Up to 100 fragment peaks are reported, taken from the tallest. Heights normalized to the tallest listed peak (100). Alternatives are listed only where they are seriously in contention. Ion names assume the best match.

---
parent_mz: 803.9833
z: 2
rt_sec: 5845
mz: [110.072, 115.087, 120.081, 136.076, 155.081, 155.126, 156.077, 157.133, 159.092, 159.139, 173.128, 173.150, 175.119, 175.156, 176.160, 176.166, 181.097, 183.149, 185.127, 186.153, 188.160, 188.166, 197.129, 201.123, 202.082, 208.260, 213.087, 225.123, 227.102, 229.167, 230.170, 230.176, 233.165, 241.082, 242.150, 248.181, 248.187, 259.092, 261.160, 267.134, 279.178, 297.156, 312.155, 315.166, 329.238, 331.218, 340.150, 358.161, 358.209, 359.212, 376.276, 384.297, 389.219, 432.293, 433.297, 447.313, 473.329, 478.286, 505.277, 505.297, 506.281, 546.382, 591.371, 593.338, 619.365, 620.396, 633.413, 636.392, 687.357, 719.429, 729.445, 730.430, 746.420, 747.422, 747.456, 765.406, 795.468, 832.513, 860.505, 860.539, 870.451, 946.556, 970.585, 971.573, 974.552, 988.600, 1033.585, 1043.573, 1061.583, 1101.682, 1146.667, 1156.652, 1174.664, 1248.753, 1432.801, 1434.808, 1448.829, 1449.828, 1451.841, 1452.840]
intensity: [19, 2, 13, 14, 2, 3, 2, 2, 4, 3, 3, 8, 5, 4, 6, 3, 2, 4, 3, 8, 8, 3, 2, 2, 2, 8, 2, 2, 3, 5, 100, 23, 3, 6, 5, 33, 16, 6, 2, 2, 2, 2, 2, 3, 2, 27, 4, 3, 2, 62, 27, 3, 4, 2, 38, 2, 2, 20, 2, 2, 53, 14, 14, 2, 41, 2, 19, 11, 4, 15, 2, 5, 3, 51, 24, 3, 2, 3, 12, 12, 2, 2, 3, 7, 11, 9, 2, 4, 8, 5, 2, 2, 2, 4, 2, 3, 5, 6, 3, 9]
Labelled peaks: 376.276 y1 +K(+229.16) | 433.297 y2 +G | 546.382 y3 +L | 633.413 y4 +S | 747.456 y5 +N | 860.539 y6 +I | 988.600 y7 +Q | 1101.682 y8 +L | 1248.753 y9 +F | 359.212 b1 +(+229.16)-E | 506.281 b2 +F | 619.365 b3 +L | 747.422 b4 +Q | 860.505 b5 +I | 974.552 b6 +N | 1061.583 b7 +S | 1174.664 b8 +L | 729.445 y5-H2O | 730.430 y5-NH3 | 970.585 y7-H2O | 971.573 y7-NH3 | 1043.573 b7-H2O | 1156.652 b8-H2O | 331.218 a1 | 478.286 a2 | 591.371 a3 | 719.429 a4 | 832.513 a5 | 946.556 a6 | 1033.585 a7 | 1146.667 a8 | 795.468 precursor-NH3(2+) | 173.128 internal-SL-CO | 201.123 internal-SL | 202.082 internal-NS | 233.165 internal-FL-CO | 242.150 internal-LQ | 261.160 internal-FL | 297.156 internal-INS-H2O | 315.166 internal-INS | 389.219 internal-FLQ | 120.081 imm F | 230.170 tag ion
Putative IDs:
#1 (+229.16)-EFLQINSLGK(+229.16) [99%]
PTMs: a TMT 6/10/11-plex tag on the N-terminus and a TMT 6/10/11-plex tag on K10; Molecular formula: C68[13C]8H125N15[15N]2O20; Explained intensity: 69%; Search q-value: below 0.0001; Neutral mass: 1605.952 Da; Residues the ladder does not order: none

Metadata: The sample originates from Homo sapiens. Sample conditions: run type: fraction series; material: cells; fraction: 6. Digest: trypsin. MS instrument: Q Exactive HF | fragmentation: HCD.